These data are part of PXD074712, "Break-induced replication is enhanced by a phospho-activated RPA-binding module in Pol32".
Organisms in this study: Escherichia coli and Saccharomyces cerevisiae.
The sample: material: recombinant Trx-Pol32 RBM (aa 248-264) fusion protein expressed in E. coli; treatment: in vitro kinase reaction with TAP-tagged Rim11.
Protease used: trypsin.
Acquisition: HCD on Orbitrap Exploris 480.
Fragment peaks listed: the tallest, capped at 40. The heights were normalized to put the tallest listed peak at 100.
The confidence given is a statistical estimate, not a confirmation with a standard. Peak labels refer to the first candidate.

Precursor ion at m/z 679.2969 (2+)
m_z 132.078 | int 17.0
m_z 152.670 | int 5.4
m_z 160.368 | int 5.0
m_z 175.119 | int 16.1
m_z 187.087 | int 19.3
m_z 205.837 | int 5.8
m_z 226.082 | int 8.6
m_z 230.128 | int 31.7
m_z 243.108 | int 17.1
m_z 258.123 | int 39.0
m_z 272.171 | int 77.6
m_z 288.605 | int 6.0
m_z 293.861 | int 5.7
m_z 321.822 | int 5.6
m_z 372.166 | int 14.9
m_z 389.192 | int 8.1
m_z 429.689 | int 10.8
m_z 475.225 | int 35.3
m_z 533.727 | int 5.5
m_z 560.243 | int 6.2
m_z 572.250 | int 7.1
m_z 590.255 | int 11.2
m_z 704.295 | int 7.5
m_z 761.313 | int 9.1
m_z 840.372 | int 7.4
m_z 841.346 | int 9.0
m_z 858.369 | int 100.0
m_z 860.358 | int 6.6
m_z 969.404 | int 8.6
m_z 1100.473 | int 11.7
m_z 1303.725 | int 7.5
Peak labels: y1 (175.119) | y4 (475.225) | y5 (590.255) | y6 (704.295) | y7 (761.313) | y8 (858.369) | y8++ (429.689) | y10 (1100.473) | b2 (258.123) | b3 (372.166) | y8-NH3 (841.346) | y9-NH3 (969.404) | a2 (230.128) | int. NQ (243.108)
Potential peptides:
* AWNQPGNN[Deamidated]GQDR (confidence 98%)
Mass error: -1.1 ppm | Protein match: Protein HflK (hflK, P0ABC8) | Measured neutral mass: 1356.579 Da | Order taken from the database: A1-W2, G9-D11